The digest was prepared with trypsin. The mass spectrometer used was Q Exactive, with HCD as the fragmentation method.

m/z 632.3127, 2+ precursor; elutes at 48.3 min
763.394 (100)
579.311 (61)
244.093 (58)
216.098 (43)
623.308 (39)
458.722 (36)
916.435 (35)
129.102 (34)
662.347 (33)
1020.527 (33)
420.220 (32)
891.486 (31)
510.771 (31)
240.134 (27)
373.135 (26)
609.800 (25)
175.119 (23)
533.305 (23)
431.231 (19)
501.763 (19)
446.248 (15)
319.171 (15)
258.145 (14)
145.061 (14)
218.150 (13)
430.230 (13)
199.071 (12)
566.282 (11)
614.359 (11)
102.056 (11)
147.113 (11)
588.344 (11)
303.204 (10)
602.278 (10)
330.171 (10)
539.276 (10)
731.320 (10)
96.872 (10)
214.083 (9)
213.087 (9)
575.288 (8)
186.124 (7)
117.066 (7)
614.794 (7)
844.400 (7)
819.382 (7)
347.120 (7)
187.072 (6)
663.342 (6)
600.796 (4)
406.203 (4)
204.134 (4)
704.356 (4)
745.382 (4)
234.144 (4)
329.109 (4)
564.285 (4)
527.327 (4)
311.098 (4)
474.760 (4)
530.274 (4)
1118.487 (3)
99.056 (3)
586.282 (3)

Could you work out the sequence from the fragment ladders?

Precursor record: m/z 632.3127 | charge 2+ | neutral mass 1262.611 Da.

y-ion series, C-terminus onward, starting at 19.018 (water plus a proton):
y1 175.119: +156.101 = R
y3 319.171: +144.052 = a gap that fits G + S (order open)
y4 420.220: +101.049 = T
y5 533.305: +113.085 = L/I
y6 662.347: +129.042 = E
y7 763.394: +101.047 = T
y8 891.486: +128.092 = K
y9 1020.527: +129.041 = E
Difference between MH+ and the last y ion: 243.09 = a gap that fits D + Q, or E + N, or G + W (order open)

Take a proton (1.007) as the start and read the b series from the N-terminus:
b2 244.093: +243.086 = a gap that fits D + Q, or E + N, or G + W (order open)
b3 373.135: +129.042 = E
b5 602.278: +229.143 = a gap that fits K + T (order open)
b6 731.320: +129.042 = E
b7 844.400: +113.080 = L/I

From these steps alone: <gap 243.086>EKTELT<gap 144.052>R. Mass does not tell L from I, so L stands for either.

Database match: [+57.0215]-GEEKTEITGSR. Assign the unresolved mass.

[+57.0215]-GE accounts for the 243.086 gap (calc. 243.086).
GS accounts for the 144.052 gap (calc. 144.053).
The peptide's calculated mass is 1262.610 Da.

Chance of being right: 85%
Peak assignments:
* 102.06 = Imm-E
* 117.07 = int. GS-CO
* 145.06 = int. GS
* 175.12 = y1
* 216.10 = a2
* 240.13 = int. EK-H2O
* 244.09 = b2
* 258.15 = int. EK
* 319.17 = y3
* 373.14 = b3
* 420.22 = y4
* 446.25 = y8^2
* 501.76 = y9-H2O^2
* 510.77 = y9^2
* 533.31 = y5
* 566.28 = y10-H2O^2
* 575.29 = y10^2
* 602.28 = b5
* 623.31 = precursor-H2O^2
* 662.35 = y6
* 731.32 = b6
* 745.38 = y7-H2O
* 763.39 = y7
* 844.40 = b7
* 891.49 = y8
* 1020.53 = y9